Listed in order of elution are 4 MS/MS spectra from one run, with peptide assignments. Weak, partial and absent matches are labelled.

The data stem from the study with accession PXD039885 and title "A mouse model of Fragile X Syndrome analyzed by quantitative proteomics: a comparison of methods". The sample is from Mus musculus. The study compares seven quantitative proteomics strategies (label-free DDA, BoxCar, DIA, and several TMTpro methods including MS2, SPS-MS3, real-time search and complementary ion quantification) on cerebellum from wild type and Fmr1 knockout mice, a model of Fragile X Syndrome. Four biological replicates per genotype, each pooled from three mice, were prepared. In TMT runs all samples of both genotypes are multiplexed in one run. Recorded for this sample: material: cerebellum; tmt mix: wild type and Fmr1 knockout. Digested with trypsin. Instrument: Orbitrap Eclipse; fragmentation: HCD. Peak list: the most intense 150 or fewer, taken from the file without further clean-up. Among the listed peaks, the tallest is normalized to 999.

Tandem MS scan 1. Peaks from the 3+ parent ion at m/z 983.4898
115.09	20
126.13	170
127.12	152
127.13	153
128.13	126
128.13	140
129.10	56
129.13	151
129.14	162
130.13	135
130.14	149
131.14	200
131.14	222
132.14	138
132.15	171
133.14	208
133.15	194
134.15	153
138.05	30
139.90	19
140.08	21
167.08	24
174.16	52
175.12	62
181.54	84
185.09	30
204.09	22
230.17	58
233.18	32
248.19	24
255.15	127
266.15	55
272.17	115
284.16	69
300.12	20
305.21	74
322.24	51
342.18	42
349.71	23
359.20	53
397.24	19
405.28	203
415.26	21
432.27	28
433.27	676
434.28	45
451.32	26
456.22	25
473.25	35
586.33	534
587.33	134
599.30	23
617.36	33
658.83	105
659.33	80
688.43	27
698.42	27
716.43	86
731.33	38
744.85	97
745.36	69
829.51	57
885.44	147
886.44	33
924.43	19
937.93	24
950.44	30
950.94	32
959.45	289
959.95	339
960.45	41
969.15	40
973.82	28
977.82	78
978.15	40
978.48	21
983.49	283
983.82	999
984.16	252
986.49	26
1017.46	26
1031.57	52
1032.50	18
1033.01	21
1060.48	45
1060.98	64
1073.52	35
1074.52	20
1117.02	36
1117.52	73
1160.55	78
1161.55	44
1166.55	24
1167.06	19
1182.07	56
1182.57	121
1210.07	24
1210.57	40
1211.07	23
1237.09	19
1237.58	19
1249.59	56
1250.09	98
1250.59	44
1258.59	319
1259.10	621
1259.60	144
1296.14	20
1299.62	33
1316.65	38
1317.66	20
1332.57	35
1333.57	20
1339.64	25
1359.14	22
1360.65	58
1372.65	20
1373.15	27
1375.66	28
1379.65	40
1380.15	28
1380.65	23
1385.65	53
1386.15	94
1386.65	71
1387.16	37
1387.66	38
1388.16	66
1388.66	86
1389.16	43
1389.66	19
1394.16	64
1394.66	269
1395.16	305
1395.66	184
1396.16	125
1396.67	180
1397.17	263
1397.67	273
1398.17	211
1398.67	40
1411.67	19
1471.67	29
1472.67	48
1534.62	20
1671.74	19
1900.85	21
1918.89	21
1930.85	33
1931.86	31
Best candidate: (+304.21)-QPSVISDASAAEGDRSSTPSDINSPR
Confidence: very high, 99%
Lower-ranked matches: none close
Mods: a TMTpro tag on the N-terminus; Elemental formula: C114[13C]7H199N35[15N]2O48; Precursor error: +1.1 ppm; Protein match: Kazrin (Kazn, Q69ZS8); Position in protein: 320-345
Peaks accounted for: 126.13 (tag reporter), 127.12 (tag reporter), 127.13 (tag reporter), 128.13 (tag reporter), 128.13 (tag reporter), 129.13 (tag reporter), 129.14 (tag reporter), 130.13 (tag reporter), 130.14 (tag reporter), 131.14 (tag reporter), 131.14 (tag reporter), 132.14 (tag reporter), 132.15 (tag reporter), 133.14 (tag reporter), 133.15 (tag reporter), 134.15 (tag reporter), 167.08 (PS-H2O internal), 175.12 (y(1)), 185.09 (PS internal), 255.15 (y(2)-NH3), 266.15 (PSV-H2O internal), 272.17 (y(2)), 284.16 (PSV internal), 300.12 (PSD internal), 305.21 (intact tag), 342.18 (y(3)-NH3), 359.20 (y(3)), 397.24 (PSVI internal), 405.28 (a(1)), 433.27 (b(1)), 434.28 (b(1) M+1), 456.22 (y(4)-NH3), 473.25 (y(4)), 586.33 (y(5)), 587.33 (y(5) M+1), 599.30 (PSVISD internal), 617.36 (b(3)), 658.83 (y(12)^2), 659.33 (y(12)^2 M+1), 688.43 (a(4)), 698.42 (b(4)-H2O), 716.43 (b(4)), 744.85 (y(14)^2), 745.36 (y(14)^2 M+1), 829.51 (b(5)), 885.44 (y(8)), 886.44 (y(8) M+1), 950.44 (y(19)-H2O^2), 950.94 (y(19)-H2O^2 M+1), 959.45 (y(19)^2), 959.95 (y(19)^2 M+1), 960.45 (y(19)^2 M+2), 977.82 (p-NH3^3), 978.15 (p-NH3^3 M+1), 978.48 (p-NH3^3 M+2), 983.49 (p^3), 986.49 (y(9)), 1031.57 (b(7)), 1032.50 (b(18)^2), 1033.01 (b(18)^2 M+1), 1060.48 (y(21)^2), 1060.98 (y(21)^2 M+1), 1073.52 (y(10)), 1074.52 (y(10) M+1), 1117.02 (y(22)^2), 1117.52 (y(22)^2 M+1), 1160.55 (y(11)), 1161.55 (y(11) M+1), 1166.55 (y(23)^2), 1167.06 (y(23)^2 M+1), 1182.07 (b(21)^2), 1182.57 (b(21)^2 M+1), 1210.07 (y(24)^2), 1210.57 (y(24)^2 M+1), 1211.07 (y(24)^2 M+2), 1249.59 (y(25)-H2O^2), 1250.09 (y(25)-NH3^2), 1250.59 (y(25)-NH3^2 M+1), 1258.59 (y(25)^2), 1259.10 (y(25)^2 M+1), 1259.60 (y(25)^2 M+2), 1299.62 (y(12)-NH3), 1316.65 (y(12)), 1317.66 (y(12) M+1), 1471.67 (y(14)-NH3), 1472.67 (y(14)-NH3 M+1), 1671.74 (y(16)-NH3), 1900.85 (y(19)-NH3)

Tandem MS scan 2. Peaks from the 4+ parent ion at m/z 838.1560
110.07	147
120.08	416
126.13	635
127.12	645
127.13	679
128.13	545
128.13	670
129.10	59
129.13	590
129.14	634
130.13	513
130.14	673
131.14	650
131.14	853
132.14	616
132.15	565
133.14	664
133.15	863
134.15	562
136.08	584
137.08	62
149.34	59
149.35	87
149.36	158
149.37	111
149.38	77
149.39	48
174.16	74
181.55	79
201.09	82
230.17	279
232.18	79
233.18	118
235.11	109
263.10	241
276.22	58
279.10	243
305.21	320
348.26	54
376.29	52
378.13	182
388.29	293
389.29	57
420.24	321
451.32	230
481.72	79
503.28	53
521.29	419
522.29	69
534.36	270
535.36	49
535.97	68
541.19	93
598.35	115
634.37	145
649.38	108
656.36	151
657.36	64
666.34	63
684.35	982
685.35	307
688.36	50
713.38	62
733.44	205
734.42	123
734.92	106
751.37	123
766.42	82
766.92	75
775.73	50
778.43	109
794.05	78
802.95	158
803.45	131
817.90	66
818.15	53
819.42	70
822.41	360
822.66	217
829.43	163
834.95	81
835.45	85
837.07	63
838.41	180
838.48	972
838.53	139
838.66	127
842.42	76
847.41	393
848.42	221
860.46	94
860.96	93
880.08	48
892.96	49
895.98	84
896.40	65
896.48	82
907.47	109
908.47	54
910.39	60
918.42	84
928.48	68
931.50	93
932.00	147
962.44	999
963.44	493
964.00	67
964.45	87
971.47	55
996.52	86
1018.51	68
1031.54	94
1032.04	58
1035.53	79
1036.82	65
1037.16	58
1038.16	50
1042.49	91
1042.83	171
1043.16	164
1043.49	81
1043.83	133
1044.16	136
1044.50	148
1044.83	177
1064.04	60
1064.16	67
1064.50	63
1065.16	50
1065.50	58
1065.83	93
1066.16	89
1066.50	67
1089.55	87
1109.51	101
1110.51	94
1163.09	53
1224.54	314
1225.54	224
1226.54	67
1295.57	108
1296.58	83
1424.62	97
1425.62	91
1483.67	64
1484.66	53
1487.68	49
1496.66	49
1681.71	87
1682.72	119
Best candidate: (+304.21)-DTYYDFDAEAADHK(+304.21)QEEDM(+15.99)K(+304.21)
Confidence: very high, 99%
Lower-ranked matches: none close
Mods: a TMTpro tag on the N-terminus, a TMTpro tag on K14, oxidation on M19 and a TMTpro tag on K20; Elemental formula: C127[13C]21H220N28[15N]6O51S; Precursor error: +1.0 ppm
Peaks accounted for: 110.07 (H immonium), 120.08 (F immonium), 126.13 (tag reporter), 127.12 (tag reporter), 127.13 (tag reporter), 128.13 (tag reporter), 128.13 (tag reporter), 129.13 (tag reporter), 129.14 (tag reporter), 130.13 (tag reporter), 130.14 (tag reporter), 131.14 (tag reporter), 131.14 (tag reporter), 132.14 (tag reporter), 132.15 (tag reporter), 133.14 (tag reporter), 133.15 (tag reporter), 134.15 (tag reporter), 136.08 (Y immonium), 137.08 (Y immonium M+1), 201.09 (AE internal), 235.11 (DF-CO internal), 263.10 (DF internal), 279.10 (YD internal), 305.21 (intact tag), 378.13 (DFD internal), 420.24 (b(1)), 451.32 (y(1)), 503.28 (b(2)-H2O), 521.29 (b(2)), 522.29 (b(2) M+1), 534.36 (y(2)-CH4SO), 535.36 (y(2)-CH4SO M+1), 541.19 (YDFD internal), 598.35 (y(2)), 649.38 (y(3)-CH4SO), 656.36 (a(3)), 657.36 (a(3) M+1), 666.34 (b(3)-H2O), 684.35 (b(3)), 685.35 (b(3) M+1), 713.38 (y(3)), 734.42 (y(7)-CH4SO^2), 734.92 (y(7)-CH4SO^2 M+1), 766.42 (y(7)^2), 766.92 (y(7)^2 M+1), 778.43 (y(4)-CH4SO), 802.95 (y(8)-CH4SO^2), 803.45 (y(8)-CH4SO^2 M+1), 819.42 (a(4)), 834.95 (y(8)^2), 835.45 (y(8)^2 M+1), 842.42 (y(4)), 847.41 (b(4)), 848.42 (b(4) M+1), 907.47 (y(5)-CH4SO), 908.47 (y(5)-CH4SO M+1), 962.44 (b(5)), 963.44 (b(5) M+1), 964.45 (b(5) M+2), 971.47 (y(5)), 1035.53 (y(6)-CH4SO), 1109.51 (b(6)), 1110.51 (b(6) M+1), 1224.54 (b(7)), 1225.54 (b(7) M+1), 1226.54 (b(7) M+2), 1295.57 (b(8)), 1296.58 (b(8) M+1), 1424.62 (b(9)), 1425.62 (b(9) M+1), 1681.71 (b(12)), 1682.72 (b(12) M+1)

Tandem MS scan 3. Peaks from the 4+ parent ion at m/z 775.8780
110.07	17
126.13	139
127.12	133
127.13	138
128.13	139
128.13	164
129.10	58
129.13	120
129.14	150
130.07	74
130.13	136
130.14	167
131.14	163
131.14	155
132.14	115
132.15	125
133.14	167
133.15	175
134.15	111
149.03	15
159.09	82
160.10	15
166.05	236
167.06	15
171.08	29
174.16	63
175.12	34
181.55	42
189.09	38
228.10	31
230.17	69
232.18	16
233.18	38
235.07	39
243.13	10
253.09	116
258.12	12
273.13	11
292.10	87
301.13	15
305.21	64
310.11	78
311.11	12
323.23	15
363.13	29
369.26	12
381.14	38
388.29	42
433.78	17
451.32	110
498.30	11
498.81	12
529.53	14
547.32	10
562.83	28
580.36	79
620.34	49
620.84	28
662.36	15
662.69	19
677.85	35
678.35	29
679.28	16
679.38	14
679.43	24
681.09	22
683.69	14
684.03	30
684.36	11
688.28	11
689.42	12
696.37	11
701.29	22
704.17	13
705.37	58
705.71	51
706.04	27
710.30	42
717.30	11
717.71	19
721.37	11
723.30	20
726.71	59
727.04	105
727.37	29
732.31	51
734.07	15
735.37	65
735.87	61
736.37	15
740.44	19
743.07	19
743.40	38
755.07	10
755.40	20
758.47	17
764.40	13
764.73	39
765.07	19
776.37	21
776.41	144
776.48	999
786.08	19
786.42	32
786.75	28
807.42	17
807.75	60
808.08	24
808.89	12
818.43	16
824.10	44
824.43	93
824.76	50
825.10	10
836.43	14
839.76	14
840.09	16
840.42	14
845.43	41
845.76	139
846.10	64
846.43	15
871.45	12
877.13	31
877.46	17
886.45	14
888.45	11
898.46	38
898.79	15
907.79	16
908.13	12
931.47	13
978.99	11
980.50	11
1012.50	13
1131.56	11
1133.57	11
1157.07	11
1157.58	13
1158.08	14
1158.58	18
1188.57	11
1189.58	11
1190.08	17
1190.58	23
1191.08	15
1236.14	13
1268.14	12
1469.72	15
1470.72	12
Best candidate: (+304.21)-K(+304.21)EEEDDDM(+15.99)K(+304.21)ELENWAGSM(+15.99)
Confidence: very high, 99%
Lower-ranked matches: none close
Mods: a TMTpro tag on the N-terminus, a TMTpro tag on K1, oxidation on M8, a TMTpro tag on K9 and oxidation on M18; Elemental formula: C112[13C]21H209N25[15N]6O48S2; Precursor error: -0.2 ppm; Protein match: Charged multivesicular body protein 4b (Chmp4b, Q9D8B3); Position in protein: 207-224
Peaks accounted for: 126.13 (tag reporter), 127.12 (tag reporter), 127.13 (tag reporter), 128.13 (tag reporter), 128.13 (tag reporter), 129.13 (tag reporter), 129.14 (tag reporter), 130.13 (tag reporter), 130.14 (tag reporter), 131.14 (tag reporter), 131.14 (tag reporter), 132.14 (tag reporter), 132.15 (tag reporter), 133.14 (tag reporter), 133.15 (tag reporter), 134.15 (tag reporter), 159.09 (W immonium), 160.10 (W immonium M+1), 166.05 (y(1)), 167.06 (y(1) M+1), 189.09 (y(2)-CH4SO), 235.07 (y(2)-H2O), 253.09 (y(2)), 292.10 (y(3)-H2O), 305.21 (intact tag), 310.11 (y(3)), 311.11 (y(3) M+1), 363.13 (y(4)-H2O), 369.26 (b(1)^2), 381.14 (y(4)), 433.78 (b(2)^2), 498.30 (b(3)^2), 498.81 (b(3)^2 M+1), 562.83 (b(4)^2), 620.34 (b(5)^2), 620.84 (b(5)^2 M+1), 677.85 (b(6)^2), 678.35 (b(6)^2 M+1), 683.69 (b(9)^3), 684.03 (b(9)^3 M+1), 684.36 (b(9)^3 M+2), 726.71 (b(10)^3), 727.04 (b(10)^3 M+1), 727.37 (b(10)^3 M+2), 735.37 (b(7)^2), 735.87 (b(7)^2 M+1), 736.37 (b(7)^2 M+2), 764.40 (b(11)^3), 807.42 (b(12)^3), 808.89 (b(8)^2), 845.43 (b(13)^3), 1469.72 (b(7)), 1470.72 (b(7) M+1)

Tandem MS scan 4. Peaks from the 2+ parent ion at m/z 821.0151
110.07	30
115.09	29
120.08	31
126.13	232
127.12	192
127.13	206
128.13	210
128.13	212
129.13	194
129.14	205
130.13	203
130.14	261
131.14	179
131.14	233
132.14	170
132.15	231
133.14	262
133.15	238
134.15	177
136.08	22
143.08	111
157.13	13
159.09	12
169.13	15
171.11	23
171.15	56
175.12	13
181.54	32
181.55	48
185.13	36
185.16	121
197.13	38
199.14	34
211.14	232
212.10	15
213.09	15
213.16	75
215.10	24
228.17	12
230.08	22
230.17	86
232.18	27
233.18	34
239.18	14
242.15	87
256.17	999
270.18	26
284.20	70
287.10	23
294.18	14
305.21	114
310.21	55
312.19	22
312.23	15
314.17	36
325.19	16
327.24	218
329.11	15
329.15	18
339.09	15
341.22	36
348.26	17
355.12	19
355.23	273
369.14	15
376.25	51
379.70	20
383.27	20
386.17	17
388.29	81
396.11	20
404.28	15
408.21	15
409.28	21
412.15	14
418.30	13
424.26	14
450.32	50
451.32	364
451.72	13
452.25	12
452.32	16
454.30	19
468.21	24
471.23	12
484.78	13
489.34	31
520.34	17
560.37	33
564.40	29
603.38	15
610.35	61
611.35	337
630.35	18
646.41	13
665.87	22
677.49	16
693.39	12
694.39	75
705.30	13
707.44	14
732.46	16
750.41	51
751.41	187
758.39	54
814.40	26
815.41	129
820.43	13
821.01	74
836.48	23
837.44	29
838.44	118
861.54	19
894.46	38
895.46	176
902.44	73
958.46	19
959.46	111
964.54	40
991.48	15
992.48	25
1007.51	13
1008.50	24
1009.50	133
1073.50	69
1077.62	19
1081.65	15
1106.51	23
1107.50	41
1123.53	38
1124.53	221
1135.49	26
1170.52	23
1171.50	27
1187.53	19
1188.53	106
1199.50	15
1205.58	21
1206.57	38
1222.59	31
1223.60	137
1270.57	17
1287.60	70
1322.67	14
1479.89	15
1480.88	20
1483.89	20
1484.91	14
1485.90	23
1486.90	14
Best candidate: (+304.21)-ALAFEQLLK(+304.21)
Confidence: moderate, 75%
Lower-ranked matches: (+304.21)-ALAFEQIIK(+304.21) [very low, 15%]
Peaks accounted for (first sequence): 120.08 (F immonium), 126.13 (tag reporter), 127.12 (tag reporter), 127.13 (tag reporter), 128.13 (tag reporter), 128.13 (tag reporter), 129.13 (tag reporter), 129.14 (tag reporter), 130.13 (tag reporter), 130.14 (tag reporter), 131.14 (tag reporter), 131.14 (tag reporter), 132.14 (tag reporter), 132.15 (tag reporter), 133.14 (tag reporter), 133.15 (tag reporter), 134.15 (tag reporter), 305.21 (intact tag), 348.26 (a(1)), 376.25 (b(1)), 451.32 (y(1)), 452.32 (y(1) M+1), 489.34 (b(2)), 560.37 (b(3)), 564.40 (y(2)), 677.49 (y(3)), 707.44 (b(4)), 821.01 (p^2), 836.48 (b(5)), 964.54 (b(6)), 1077.62 (b(7)), 1081.65 (y(6))